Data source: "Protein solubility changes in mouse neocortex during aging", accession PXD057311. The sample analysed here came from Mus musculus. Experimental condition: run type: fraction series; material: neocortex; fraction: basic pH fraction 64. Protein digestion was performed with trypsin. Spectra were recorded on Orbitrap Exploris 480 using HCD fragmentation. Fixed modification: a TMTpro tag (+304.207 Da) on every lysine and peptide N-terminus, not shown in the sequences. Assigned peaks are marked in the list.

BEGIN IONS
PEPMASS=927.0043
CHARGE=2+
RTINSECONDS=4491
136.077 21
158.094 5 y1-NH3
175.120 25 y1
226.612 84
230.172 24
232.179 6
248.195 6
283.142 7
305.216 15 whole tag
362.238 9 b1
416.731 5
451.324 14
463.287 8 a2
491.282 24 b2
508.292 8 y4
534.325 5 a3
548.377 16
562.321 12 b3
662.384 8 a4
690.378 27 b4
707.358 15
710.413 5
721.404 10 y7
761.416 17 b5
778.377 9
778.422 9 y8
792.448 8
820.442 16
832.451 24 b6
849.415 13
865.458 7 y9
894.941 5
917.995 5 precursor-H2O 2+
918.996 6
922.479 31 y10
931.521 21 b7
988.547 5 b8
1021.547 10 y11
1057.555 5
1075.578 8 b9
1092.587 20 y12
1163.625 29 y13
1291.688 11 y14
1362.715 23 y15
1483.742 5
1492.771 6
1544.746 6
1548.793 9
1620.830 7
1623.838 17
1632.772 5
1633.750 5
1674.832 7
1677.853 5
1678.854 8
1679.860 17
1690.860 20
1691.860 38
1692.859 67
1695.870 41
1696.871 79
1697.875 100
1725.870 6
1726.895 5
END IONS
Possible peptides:
1) GEAQAAVGSGGGVSVFR - very strong
Modifications: only the fixed ones
Formula: C73[13C]7H130N22[15N]2O26
Calculated monoisotopic mass: 1851.9764 Da
Precursor error: +9.5 ppm
Matched intensity: 34%
Bonds covered: 12 of 16
Protein match: Kelch repeat and BTB domain-containing protein 11 (Kbtbd11, Q8BNW9)
Location: 518-534